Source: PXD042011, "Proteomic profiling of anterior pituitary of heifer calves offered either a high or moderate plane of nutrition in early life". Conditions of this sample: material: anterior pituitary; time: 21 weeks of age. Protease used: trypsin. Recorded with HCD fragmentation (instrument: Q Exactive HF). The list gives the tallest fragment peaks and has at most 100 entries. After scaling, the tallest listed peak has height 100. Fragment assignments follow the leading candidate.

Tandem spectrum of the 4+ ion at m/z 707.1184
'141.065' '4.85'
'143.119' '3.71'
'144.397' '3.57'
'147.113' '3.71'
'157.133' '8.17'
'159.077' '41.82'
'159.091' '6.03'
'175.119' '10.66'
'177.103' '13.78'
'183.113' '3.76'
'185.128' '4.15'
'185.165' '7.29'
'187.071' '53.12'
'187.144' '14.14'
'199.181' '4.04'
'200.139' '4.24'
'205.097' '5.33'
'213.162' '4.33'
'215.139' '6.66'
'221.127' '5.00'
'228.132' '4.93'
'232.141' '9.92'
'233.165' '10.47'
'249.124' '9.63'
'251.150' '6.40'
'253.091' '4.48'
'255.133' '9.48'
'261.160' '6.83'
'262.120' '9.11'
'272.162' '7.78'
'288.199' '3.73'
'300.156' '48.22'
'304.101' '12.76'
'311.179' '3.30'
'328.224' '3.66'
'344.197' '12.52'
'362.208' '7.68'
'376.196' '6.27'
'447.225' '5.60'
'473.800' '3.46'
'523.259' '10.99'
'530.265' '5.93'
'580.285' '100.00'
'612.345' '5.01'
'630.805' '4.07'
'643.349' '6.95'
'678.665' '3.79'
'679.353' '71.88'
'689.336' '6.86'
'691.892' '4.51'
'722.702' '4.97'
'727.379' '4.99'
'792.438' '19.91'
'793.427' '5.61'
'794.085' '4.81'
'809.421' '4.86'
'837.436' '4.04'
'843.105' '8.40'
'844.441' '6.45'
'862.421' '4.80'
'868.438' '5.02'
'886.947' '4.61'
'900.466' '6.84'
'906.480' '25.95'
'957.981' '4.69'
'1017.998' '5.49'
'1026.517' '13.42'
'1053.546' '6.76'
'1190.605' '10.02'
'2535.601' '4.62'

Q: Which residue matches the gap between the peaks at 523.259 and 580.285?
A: The spacing of 57.026 matches glycine (G), whose residue mass is 57.021.

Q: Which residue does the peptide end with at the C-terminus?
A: Residue: arginine (R).

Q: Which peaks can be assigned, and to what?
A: 175.119 [y1 +R], 376.196 [y3 +SN], 523.259 [y4 +F], 580.285 [y5 +G], 679.353 [y6 +V], 792.438 [y7 +I], 906.480 [y8 +N], 1053.546 [y9 +F], 1190.605 [y10 +H], 900.466 [y15^2], 957.981 [y16^2 +D], 187.071 [b2 +DA], 300.156 [b3 +L], 447.225 [b4 +F], 1026.517 [b9], 886.947 [b15^2], 1017.998 [y17-NH3^2], 530.265 [b5-H2O], 643.349 [b6-H2O], 809.421 [b14-H2O^2], 159.077 [a2], 272.162 [a3], 157.133 [int. AL-CO], 177.103 [int. GF-CO], 185.128 [int. AL], 185.165 [int. IV-CO], 187.144 [int. TI-CO], 205.097 [int. GF], 213.162 [int. IV], 215.139 [int. TI], 221.127 [int. FT-CO], 233.165 [int. LF-CO], 249.124 [int. FT], 251.150 [int. LH], 253.091 [int. HD], 261.160 [int. LF], 262.120 [int. FN], 328.224 [int. TIL], 344.197 [int. LFT-H2O], 362.208 [int. LFT]

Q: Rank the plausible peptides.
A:
1) DALFTILHDLRPQDHFNIVGFSNR: 99%

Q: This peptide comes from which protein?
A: Inter-alpha-trypsin inhibitor heavy chain H5 (ITIH5, A2VE29), residues 316 to 339.

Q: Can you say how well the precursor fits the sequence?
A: Theory gives m/z 707.1175; the error is then +1.3 ppm.

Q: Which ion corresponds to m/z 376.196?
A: m/z: 376.196 | Ion: y3 | Description: the last 3 residues (SNR), charge 1+